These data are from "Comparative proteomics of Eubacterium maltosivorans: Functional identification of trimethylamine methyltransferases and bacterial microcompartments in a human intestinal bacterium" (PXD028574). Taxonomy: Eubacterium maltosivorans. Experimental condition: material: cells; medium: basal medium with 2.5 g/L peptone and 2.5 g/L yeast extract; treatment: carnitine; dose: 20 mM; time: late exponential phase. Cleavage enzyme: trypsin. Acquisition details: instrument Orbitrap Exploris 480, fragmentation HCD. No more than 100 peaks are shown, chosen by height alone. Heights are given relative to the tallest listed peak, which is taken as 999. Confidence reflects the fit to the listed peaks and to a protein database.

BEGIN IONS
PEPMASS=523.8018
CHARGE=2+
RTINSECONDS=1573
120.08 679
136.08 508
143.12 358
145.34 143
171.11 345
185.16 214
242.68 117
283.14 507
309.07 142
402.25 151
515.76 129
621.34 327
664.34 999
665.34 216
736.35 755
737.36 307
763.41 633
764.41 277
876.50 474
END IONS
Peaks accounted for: 120.08: F immonium; 143.12: a2; 171.11: b2; 402.25: y3; 664.34: y5; 665.34: y5 M+1; 763.41: y6; 764.41: y6 M+1; 876.50: y7
Ranked matches:
- AVIVFDNIR (prob. 0.99)
Modifications: none
Formula: C48H79N13O13
Mass error: -2.8 ppm
Bonds covered: 4 of 8
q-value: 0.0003
Protein match: Hydroxyacid dehydrogenase (CPZ25_000235, A0A4P9C3H0)
Taxon: Eubacterium maltosivorans
Observed mass: 1045.589 Da
Order taken from the database: A1-V2, F5-D6, N7-R9